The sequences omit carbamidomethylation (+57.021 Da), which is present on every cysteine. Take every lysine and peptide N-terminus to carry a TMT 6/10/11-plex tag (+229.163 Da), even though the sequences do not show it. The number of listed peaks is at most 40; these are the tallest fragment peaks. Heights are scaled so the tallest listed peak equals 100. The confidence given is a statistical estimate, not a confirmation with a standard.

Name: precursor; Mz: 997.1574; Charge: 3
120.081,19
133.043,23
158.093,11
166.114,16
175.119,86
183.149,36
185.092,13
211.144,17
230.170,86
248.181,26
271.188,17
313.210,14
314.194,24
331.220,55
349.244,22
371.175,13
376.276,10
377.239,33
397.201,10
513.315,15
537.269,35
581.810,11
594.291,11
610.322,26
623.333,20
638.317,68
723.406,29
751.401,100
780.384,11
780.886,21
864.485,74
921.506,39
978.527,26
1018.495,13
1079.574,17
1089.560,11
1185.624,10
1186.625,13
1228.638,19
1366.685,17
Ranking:
1) FCTLLGGTTADAM(ox)CPILEFEADRR (99%)
Mods: oxidation on M13
Molecular formula: C125[13C]4H206N33[15N]O41S3
Matched intensity: 85%
From protein: V-type proton ATPase subunit d 1 (Atp6v0d1, P51863)
Measured neutral mass: 2988.450 Da
Order taken from the database: T9-D11, A12-C14, P15-E18, F19-D22
What each peak is: y1 = 175.119 | y2 = 331.220 | y2^2 = 166.114 | y6^2 = 397.201 | y10^2 = 623.333 | b1 = 377.239 | b2 = 537.269 | b3 = 638.317 | b4 = 751.401 | b5 = 864.485 | b6 = 921.506 | b7 = 978.527 | b8 = 1079.574 | b11 = 1366.685 | y1-NH3 = 158.093 | y2-H2O = 313.210 | y2-NH3 = 314.194 | y8-NH3 = 1018.495 | y10-NH3 = 1228.638 | a1 = 349.244 | a3 = 610.322 | a4 = 723.406 | int. PI-CO = 183.149 | int. PI = 211.144 | int. CPI = 371.175 | immonium F = 120.081 | immonium C(cam) = 133.043 | intact tag = 230.170

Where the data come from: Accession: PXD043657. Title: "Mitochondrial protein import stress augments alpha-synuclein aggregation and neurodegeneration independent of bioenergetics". Species of origin: Mus musculus. Recorded for this sample: material: spinal cord, Triton X-100 insoluble fraction; extract: 0.5% Triton X-100 insoluble fraction. The protein sample was treated with trypsin for digestion. These spectra were measured on Orbitrap Fusion Lumos.